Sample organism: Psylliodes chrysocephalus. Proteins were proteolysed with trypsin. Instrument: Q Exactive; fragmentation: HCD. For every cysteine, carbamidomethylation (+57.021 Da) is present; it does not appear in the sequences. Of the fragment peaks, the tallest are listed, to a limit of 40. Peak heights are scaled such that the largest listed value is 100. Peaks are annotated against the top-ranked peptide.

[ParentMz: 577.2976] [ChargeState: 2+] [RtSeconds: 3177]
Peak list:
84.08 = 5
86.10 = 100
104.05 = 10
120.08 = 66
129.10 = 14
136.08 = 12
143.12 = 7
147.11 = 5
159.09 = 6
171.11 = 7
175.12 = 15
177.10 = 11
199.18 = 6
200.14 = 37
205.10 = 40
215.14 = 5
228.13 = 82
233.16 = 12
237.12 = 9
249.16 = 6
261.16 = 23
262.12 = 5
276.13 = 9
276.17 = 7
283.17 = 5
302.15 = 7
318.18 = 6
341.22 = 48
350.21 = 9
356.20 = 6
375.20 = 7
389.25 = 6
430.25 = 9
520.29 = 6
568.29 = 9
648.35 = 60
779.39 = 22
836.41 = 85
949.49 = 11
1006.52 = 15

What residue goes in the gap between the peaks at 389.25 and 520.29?
The gap equals 131.04 and corresponds to methionine (M), which has a residue mass of 131.04.

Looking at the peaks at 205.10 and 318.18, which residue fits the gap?
For a gap of 113.08, the match is leucine or isoleucine (L/I), with residue mass 113.08.

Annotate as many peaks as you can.
- 86.10: Imm-L/I
- 104.05: Imm-M
- 120.08: Imm-F
- 143.12: GL-CO internal
- 171.11: GL internal
- 175.12: y1
- 177.10: a2
- 205.10: b2
- 215.14: IT internal
- 228.13: GLG internal
- 276.17: y2
- 302.15: LGM internal
- 318.18: b3
- 375.20: b4
- 389.25: y3
- 520.29: y4
- 568.29: prec-H2O²⁺
- 648.35: y6
- 779.39: y7
- 836.41: y8
- 949.49: y9
- 1006.52: y10

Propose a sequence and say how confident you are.
FGLGMAGMITR [0.99]